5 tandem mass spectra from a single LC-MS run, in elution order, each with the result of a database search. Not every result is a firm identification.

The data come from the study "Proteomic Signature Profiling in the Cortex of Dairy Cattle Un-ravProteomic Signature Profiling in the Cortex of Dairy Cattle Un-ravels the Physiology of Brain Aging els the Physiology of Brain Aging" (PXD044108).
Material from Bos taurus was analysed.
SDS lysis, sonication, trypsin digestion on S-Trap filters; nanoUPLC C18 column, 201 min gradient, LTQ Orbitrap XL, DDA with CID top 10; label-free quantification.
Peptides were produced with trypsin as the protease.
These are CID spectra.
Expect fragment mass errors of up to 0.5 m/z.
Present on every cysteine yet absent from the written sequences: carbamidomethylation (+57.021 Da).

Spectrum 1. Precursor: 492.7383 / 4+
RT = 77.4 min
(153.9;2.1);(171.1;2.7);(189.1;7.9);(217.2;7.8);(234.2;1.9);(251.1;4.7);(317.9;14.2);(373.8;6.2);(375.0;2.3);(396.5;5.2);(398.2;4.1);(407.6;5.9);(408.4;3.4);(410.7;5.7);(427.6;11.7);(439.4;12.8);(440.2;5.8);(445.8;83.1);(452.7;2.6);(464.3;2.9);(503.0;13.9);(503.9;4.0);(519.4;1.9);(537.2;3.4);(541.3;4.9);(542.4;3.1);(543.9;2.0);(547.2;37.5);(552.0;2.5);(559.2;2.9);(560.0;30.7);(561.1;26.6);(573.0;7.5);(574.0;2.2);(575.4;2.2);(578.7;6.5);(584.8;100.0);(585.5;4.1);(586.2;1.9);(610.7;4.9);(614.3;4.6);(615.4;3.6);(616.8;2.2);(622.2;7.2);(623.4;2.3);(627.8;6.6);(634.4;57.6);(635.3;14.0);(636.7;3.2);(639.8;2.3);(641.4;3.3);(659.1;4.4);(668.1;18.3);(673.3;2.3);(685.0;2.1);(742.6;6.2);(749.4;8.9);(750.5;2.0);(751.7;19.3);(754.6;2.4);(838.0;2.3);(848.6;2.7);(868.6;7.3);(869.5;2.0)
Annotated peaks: 537.2: y_4, 634.4: y_5, 317.9: y_5++, 749.4: y_6, 848.6: y_7, 751.7: y_12++, 547.2: y_13+++, 584.8: y_14+++, 217.2: b_2, 668.1: b_11++, 445.8: b_11+++, 838.0: b_14++, 439.4: a_4, 635.3: y_5 13C, 750.5: y_6 13C
ID: SELHCDKLHVDPENFK
Assignment confidence: high
Protein match: Hemoglobin subunit beta (HBB, P02070) | Organism: Bos taurus | Residues the ladder does not order: S1-E2, C5-H9, E13-N14, F15-K16

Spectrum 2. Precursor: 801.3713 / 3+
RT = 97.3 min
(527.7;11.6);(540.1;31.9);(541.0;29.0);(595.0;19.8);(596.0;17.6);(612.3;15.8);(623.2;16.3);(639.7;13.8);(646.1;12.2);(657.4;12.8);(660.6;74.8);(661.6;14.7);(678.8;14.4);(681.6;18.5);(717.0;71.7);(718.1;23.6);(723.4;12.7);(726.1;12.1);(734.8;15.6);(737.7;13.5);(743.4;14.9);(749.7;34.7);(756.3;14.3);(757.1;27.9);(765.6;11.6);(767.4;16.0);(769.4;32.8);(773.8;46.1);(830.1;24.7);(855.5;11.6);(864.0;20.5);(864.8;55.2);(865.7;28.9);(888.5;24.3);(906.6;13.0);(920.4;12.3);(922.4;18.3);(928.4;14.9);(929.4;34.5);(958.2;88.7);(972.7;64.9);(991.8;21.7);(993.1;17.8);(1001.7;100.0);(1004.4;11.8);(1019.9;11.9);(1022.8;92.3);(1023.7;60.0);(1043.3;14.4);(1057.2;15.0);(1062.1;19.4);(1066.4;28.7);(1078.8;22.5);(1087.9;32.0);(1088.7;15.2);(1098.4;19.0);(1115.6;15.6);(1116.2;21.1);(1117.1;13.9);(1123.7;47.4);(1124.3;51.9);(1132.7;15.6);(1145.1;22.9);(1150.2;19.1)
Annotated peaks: 660.6: y_11++, 717.0: y_12++, 864.0: y_14++, 928.4: y_15++, 1022.8: y_17++, 1115.6: y_19++
ID: NGGETSEMYLIQPEDSSKPYR selected as M+1
Assignment confidence: low
Other candidates: N(deam)GGETSEMYLIQPEDSSKPYR [very low]; NGGETSEMYLIQ(deam)PEDSSKPYR [very low]
Protein match: Fibrinogen beta chain (FGB, A0AAA9RU55) | Organism: Bos taurus

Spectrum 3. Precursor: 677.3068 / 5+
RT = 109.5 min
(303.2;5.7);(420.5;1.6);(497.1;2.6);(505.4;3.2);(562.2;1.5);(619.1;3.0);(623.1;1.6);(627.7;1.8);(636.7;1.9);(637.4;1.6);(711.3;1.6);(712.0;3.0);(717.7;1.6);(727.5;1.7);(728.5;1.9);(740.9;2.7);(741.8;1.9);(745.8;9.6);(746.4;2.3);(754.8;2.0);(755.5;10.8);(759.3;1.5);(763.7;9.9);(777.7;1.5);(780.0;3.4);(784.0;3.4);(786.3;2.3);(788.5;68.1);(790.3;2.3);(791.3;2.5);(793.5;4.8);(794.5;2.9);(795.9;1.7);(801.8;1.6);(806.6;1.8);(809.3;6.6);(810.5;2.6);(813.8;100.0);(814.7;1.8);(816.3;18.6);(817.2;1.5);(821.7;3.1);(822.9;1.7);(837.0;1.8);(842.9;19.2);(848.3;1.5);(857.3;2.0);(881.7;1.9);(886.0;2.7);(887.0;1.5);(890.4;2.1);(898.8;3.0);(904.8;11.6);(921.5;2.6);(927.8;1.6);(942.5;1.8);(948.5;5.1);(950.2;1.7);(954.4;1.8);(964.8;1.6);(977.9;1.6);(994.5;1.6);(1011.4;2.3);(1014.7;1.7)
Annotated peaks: 303.2: y_2, 505.4: y_9++, 821.7: y_15++, 886.0: y_16++, 755.5: y_20+++, 842.9: y_22+++, 904.8: y_23+++, 857.3: b_7
ID: MTVAHMWFDNQIHEADTTEDQSGATFDKR selected as M+1
Assignment confidence: medium
Other candidates: MTVAHMWFDN(deam)QIHEADTTEDQSGATFDKR [very low]
The 1 Da shift has two readings: isotope or deamidation.

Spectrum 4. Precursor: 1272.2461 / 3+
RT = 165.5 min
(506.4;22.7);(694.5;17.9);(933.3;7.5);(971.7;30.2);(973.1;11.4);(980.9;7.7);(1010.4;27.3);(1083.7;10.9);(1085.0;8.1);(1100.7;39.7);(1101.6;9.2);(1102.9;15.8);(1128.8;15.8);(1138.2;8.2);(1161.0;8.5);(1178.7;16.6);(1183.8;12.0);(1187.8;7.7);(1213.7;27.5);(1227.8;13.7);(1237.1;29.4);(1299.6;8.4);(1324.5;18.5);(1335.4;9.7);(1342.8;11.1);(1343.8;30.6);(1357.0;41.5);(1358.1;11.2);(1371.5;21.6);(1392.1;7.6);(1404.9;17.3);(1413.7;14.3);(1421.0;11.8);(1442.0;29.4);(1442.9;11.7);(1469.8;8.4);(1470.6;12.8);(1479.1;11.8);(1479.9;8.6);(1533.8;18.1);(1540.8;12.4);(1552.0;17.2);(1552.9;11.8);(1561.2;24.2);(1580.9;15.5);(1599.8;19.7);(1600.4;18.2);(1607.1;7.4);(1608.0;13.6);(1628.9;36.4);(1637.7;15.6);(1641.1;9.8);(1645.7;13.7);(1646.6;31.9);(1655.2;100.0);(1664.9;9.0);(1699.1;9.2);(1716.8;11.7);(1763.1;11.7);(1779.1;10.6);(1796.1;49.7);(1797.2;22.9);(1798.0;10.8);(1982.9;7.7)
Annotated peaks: 506.4: y_4, 694.5: y_6, 971.7: y_8, 1100.7: y_9, 1213.7: y_10, 1342.8: y_11, 1442.0: y_12, 1540.8: y_13, 1699.1: y_15, 1796.1: y_16, 1479.1: y_26++, 1600.4: y_28++, 1628.9: y_29++, 1138.2: b_21++, 1187.8: b_22++, 1237.1: b_23++, 1561.2: b_28++, 1655.2: b_30++, 1469.8: y_26-H2O++, 1580.9: b_29-H2O++, 1646.6: b_30-H2O++, 1101.6: y_9 13C, 1442.9: y_12 13C, 1797.2: y_16 13C
ID: GSDWLGDQDAIHYMTEQ(deam)APASVVELENYGMPFSR
Assignment confidence: low
Other candidates: GSDWLGDQ(deam)DAIHYMTEQAPASVVELENYGMPFSR [very low]
The fragments leave the site open.

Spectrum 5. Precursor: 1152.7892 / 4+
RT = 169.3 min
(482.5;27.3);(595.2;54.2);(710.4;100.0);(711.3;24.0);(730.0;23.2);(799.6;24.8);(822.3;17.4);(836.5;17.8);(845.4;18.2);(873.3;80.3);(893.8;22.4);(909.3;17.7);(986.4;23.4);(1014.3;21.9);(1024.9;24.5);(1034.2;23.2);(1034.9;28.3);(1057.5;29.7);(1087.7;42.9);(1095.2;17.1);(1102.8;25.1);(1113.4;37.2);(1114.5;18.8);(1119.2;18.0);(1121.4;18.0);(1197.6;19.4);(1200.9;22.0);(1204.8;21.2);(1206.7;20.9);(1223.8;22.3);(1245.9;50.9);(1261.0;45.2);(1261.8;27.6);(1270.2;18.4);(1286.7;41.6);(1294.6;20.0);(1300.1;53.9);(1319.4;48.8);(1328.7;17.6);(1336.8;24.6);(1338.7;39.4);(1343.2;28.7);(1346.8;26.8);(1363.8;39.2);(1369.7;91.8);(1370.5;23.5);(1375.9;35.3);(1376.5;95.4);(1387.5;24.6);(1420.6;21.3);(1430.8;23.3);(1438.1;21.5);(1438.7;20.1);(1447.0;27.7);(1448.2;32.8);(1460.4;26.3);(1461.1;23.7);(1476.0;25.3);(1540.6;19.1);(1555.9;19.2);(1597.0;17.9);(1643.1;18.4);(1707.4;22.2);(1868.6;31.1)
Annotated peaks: 595.2: y_4, 710.4: y_5, 873.3: y_6, 986.4: y_7, 1057.5: y_8, 1336.8: y_33+++, 1369.7: y_34+++, 1034.2: b_19++, 1206.7: b_22++, 1328.7: b_24++, 1540.6: b_27++, 1597.0: b_28++, 1868.6: b_33++, 1197.6: b_22-H2O++, 711.3: y_5 13C
ID: VSDTVVEPYNATLSIHQLVEN(deam)TDETYCIDNEALYDICFR
Assignment confidence: very low
Other candidates: VSDTVVEPYNATLSIHQLVENTDETYCIDNEALYDICFR selected as M+1 [very low]; VSDTVVEPYN(deam)ATLSIHQLVENTDETYCIDNEALYDICFR [very low]; VSDTVVEPYNATLSIHQLVENTDETYCIDN(deam)EALYDICFR [very low]